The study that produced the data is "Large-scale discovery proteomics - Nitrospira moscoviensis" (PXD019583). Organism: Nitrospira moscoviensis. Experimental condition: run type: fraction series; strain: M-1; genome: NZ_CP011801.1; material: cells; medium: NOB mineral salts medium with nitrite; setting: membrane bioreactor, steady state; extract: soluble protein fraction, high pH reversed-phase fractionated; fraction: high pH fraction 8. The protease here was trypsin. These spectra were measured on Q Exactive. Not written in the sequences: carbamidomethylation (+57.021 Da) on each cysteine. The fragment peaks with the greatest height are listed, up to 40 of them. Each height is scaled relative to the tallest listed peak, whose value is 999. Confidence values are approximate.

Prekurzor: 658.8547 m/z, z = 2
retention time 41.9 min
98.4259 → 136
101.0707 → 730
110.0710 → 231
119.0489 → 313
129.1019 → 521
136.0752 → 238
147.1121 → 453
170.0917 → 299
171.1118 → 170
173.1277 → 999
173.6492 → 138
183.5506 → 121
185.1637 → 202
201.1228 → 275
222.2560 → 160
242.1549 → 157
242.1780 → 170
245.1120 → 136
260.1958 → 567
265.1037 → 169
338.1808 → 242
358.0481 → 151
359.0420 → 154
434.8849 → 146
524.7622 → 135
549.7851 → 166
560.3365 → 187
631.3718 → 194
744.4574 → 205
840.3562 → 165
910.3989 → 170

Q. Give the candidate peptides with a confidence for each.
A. SLQDEIAKGDIK
Match confidence: 0.99

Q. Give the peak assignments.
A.
imm. Q 101.0707
y1-H2O 129.1019
y1 147.1121
a2 173.1277
b2 201.1228
y2 260.1958
y10-H2O++ 549.7851
y5 560.3365
y6 631.3718
y7 744.4574

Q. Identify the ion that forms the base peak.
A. m/z 173.1277: a2, the first 2 residues (SL), charge 1+, minus CO.

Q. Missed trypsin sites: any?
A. 1: after K8.

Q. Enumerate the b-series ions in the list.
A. b2.

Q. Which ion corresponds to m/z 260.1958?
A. The peak at m/z 260.1958 is assigned to y2, which represents the last 2 residues (IK), charge 1+.